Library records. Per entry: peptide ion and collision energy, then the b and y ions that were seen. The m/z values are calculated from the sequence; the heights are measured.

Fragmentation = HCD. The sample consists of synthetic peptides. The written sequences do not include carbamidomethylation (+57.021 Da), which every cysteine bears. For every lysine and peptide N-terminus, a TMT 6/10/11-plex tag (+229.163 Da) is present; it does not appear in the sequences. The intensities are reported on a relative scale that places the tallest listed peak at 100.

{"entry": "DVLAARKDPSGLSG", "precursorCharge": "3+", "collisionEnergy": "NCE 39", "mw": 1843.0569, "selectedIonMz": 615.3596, "peaks": {"163.07": [50, "y2"],"345.20": [100, "b1"],"428.27": [19, "b6 2+"],"444.27": [75, "b2"],"517.26": [37, "y6"],"557.35": [69, "b3"],"628.39": [50, "b4"],"664.41": [81, "b8 2+"],"699.42": [19, "b5"],"700.91": [12, "y12 2+"],"750.44": [50, "y13 2+"],"784.96": [12, "b11 2+"],"855.52": [6, "b6"]}}

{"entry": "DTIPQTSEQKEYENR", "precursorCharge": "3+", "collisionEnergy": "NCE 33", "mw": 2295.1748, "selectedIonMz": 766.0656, "peaks": {"175.12": [25, "y1"],"289.16": [53, "y2"],"345.20": [35, "b1"],"418.20": [3, "y3"],"446.24": [56, "b2"],"534.29": [4, "y6 2+"],"559.33": [100, "b3"],"581.27": [20, "y4"],"598.32": [20, "y7 2+"],"656.38": [1, "b4"],"662.84": [3, "y8 2+"],"706.35": [7, "y9 2+"],"710.31": [7, "y5"],"756.88": [9, "y10 2+"],"784.44": [11, "b5"],"793.94": [12, "b10 2+"],"820.91": [1, "y11 2+"],"858.46": [20, "b11 2+"],"869.43": [83, "y12 2+"],"885.49": [4, "b6"],"925.98": [10, "y13 2+"],"940.00": [6, "b12 2+"],"976.50": [17, "y14 2+"],"1004.52": [24, "b13 2+"],"1061.54": [22, "b14 2+"],"1067.57": [3, "y6"],"1101.56": [6, "b8"],"1195.63": [2, "y7"],"1411.70": [3, "y9"],"1512.75": [4, "y10"],"1737.86": [7, "y12"]}}

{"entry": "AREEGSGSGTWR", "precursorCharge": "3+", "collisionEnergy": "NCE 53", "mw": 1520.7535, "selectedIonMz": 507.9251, "peaks": {"175.12": [100, "y1"],"229.16": [24, "b2 2+"],"260.14": [13, "y4 2+"],"293.68": [4, "b3 2+"],"301.21": [33, "b1"],"358.20": [9, "b4 2+"],"361.20": [17, "y2"],"386.71": [5, "b5 2+"],"430.23": [7, "b6 2+"],"457.31": [3, "b2"],"458.74": [13, "b7 2+"],"462.25": [7, "y3"],"519.27": [17, "y4"],"530.76": [5, "b9 2+"],"586.35": [2, "b3"],"606.30": [12, "y5"],"663.32": [14, "y6"],"715.39": [3, "b4"],"750.35": [6, "y7"],"807.37": [11, "y8"],"916.47": [2, "b7"],"936.42": [3, "y9"],"1003.50": [2, "b8"],"1060.52": [3, "b9"],"1065.46": [2, "y10"]}}